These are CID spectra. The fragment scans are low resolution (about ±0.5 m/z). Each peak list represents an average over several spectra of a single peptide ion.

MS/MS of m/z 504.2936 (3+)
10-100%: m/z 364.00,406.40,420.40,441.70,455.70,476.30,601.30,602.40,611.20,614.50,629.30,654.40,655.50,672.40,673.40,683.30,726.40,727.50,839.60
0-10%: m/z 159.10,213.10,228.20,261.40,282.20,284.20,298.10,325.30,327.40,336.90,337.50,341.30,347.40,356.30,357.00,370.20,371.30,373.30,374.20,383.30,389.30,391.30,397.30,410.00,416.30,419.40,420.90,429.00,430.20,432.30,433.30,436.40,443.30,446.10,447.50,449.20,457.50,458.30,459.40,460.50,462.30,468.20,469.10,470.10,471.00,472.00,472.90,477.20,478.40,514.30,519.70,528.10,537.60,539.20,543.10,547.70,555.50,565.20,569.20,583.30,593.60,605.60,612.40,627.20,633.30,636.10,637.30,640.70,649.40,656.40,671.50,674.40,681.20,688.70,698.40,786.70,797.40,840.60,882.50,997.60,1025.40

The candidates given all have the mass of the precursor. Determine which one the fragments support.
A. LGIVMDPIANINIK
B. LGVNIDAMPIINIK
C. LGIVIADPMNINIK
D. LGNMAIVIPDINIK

Answer A: LGIVMDPIANINIK. Matched b and y fragment ions: 15 for A, 3 for B, 7 for C and 4 for D.

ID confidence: almost certain
Explained peaks: 284.20 b3+; 336.90 y6++; 364.00 b7++; 374.20 y3+; 383.30 b4+; 420.40 b8++; 441.70 y8++; 455.70 b9++; 514.30 b5+; 565.20 y10++; 583.30 y5-H2O+; 601.30 y5+; 602.40 y5+ isotope; 614.50 y11++; 629.30 b6+; 654.40 y6-H2O+; 672.40 y6+; 673.40 y6+ isotope; 683.30 b13++; 726.40 b7+; 727.50 b7+ isotope; 839.60 b8+; 840.60 b8+ isotope; 882.50 y8+; 997.60 y9+